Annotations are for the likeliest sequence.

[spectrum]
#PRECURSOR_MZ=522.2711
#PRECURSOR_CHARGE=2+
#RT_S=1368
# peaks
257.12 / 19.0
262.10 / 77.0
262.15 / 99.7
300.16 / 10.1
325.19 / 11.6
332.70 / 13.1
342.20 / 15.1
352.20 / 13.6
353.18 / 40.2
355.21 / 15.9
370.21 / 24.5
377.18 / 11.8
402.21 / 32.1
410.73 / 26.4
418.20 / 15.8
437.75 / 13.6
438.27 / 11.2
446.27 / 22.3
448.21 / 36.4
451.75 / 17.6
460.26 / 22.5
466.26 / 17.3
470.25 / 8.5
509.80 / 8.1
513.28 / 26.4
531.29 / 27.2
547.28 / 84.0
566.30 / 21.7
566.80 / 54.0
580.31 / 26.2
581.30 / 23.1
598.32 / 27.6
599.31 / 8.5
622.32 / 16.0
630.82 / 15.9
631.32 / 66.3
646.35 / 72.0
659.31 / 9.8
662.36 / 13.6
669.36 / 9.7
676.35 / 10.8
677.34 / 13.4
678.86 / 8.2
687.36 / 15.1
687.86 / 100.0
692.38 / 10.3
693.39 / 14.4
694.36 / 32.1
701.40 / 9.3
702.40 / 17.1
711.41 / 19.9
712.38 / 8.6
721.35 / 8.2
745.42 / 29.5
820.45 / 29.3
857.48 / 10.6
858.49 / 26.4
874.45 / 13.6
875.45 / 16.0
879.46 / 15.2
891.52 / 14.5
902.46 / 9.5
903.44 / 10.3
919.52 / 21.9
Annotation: y2 at 262.10, b2 at 257.12, b3 at 370.21, b5 at 598.32, b6 at 711.41, b3-H2O at 352.20, b3-NH3 at 353.18, b5-H2O at 580.31, b5-NH3 at 581.30, b6-H2O at 693.39, b8-H2O at 879.46, int(DLA) at 300.16, int(LID) at 342.20
Peptide: QQLIDLADQ
Confidence: 99%
Modifications: none; Elemental formula: C44H74N12O17; Calculated monoisotopic mass: 1042.5295 Da; Precursor mass error: -1.8 ppm; Intensity explained: 21%; Backbone bonds with an ion: 5 of 8; Cleavage: one end was not made by the enzyme

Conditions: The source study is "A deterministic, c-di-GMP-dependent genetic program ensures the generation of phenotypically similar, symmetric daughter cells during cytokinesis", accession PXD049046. This one is from Myxococcus xanthus. Sample conditions: material: cells; treatment: biotin 100 µM and cephalexin 35 µg/ml; time: 4 h; medium: 1% CTT liquid medium; extract: streptavidin enrichment of biotinylated proteins, on-bead tryptic digest. The proteins underwent trypsin digestion. Fragmentation by HCD; spectra measured on Orbitrap Exploris 480.